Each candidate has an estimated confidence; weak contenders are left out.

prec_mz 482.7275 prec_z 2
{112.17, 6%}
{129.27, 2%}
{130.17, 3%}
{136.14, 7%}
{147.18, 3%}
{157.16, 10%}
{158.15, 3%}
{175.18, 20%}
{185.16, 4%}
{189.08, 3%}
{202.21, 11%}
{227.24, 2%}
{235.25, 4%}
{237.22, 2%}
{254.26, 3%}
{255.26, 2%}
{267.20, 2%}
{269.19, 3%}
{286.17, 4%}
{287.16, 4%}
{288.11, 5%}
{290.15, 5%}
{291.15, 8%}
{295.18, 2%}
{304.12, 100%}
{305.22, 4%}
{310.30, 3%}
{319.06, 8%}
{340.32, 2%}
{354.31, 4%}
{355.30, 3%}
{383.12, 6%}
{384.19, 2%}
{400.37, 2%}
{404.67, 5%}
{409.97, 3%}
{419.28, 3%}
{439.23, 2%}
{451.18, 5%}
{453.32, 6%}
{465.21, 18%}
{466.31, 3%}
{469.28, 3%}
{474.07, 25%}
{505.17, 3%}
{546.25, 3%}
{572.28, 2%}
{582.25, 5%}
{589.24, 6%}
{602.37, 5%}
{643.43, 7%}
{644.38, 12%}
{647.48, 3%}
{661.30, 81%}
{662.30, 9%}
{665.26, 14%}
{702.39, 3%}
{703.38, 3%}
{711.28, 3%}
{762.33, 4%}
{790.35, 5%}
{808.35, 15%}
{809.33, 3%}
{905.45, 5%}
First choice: RPEYDER (confident, 99%)
Theoretical neutral mass: 963.4410 Da
Precursor error: -0.6 ppm
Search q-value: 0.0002
Order taken from the database: none
Explained peaks: 136.14 -> imm Y | 157.16 -> y1-H2O | 175.18 -> y1 | 237.22 -> b2-NH3 | 254.26 -> b2 | 286.17 -> y2-H2O | 304.12 -> y2 | 383.12 -> b3 | 419.28 -> y3 | 546.25 -> b4 | 582.25 -> y4 | 644.38 -> b5-NH3 | 661.30 -> b5 | 662.30 -> b5+i | 711.28 -> y5 | 762.33 -> a6 | 808.35 -> y6 | 809.33 -> y6+i

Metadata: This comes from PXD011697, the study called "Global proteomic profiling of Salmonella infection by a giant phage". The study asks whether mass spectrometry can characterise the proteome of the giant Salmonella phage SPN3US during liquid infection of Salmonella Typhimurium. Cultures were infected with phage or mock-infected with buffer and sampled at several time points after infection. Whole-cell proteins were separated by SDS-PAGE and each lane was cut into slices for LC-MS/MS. Experimental condition: organism: Salmonella enterica serovar Typhimurium; material: cells; medium: M9CA medium with glucose. Cleavage enzyme: trypsin. Spectra from Orbitrap Fusion Lumos. Expect fragment mass errors of up to 0.5 m/z.